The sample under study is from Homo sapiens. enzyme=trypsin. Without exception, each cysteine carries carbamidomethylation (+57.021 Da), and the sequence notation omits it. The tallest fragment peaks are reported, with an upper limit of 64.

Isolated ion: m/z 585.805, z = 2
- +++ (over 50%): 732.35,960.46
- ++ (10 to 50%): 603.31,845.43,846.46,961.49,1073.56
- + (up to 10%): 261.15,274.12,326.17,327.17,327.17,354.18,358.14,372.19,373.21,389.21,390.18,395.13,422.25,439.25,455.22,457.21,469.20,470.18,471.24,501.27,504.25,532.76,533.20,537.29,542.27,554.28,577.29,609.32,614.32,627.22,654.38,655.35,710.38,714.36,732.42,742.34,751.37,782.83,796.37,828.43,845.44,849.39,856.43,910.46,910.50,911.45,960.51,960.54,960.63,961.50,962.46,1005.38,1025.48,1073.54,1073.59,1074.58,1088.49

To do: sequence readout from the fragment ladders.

Precursor at m/z 585.805 and 2+, hence neutral mass 1169.595 Da.

The y ladder begins at 19.018 (water plus a proton) and is read from the C-terminus:
y2 261.15: +242.13 = possibly E + L/I, or K + N
y3 389.21: +128.06 = Q
y4 504.25: +115.04 = D
y5 603.31: +99.06 = V
y6 732.35: +129.04 = E
y7 845.43: +113.08 = L/I
y8 960.46: +115.03 = D
y9 1073.54: +113.08 = L/I
Between the last y ion and the whole peptide (MH+): 97.06 = P

b ions in order from the N-terminus, measured from a proton (1.007):
b? 326.17: +325.16 = residues not identified by this step
b? 910.46: +584.29 = residues not identified by this step
Interval from the last b ion to the full peptide (MH+ less H2O): 242.13 = possibly E + L/I, or K + N

The steps fix PLDLEVDQ<gap 242.13>, where a mass stands for residues that they leave open. L = Leu or Ile.

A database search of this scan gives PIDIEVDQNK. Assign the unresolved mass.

The gap of 242.13 is NK, calculated 242.138.
Peptide mass: 1169.593 Da (calculated).

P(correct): 99%
Annotation: 261.15 y2 | 389.21 y3 | 504.25 y4 | 603.31 y5 | 732.35 y6 | 845.43 y7 | 960.46 y8 | 1073.54 y9 | 326.17 b3 | 910.46 b8 | 372.19 y3-NH3 | 577.29 precursor-NH3(2+) | 358.14 internal DQN | 457.21 internal VDQN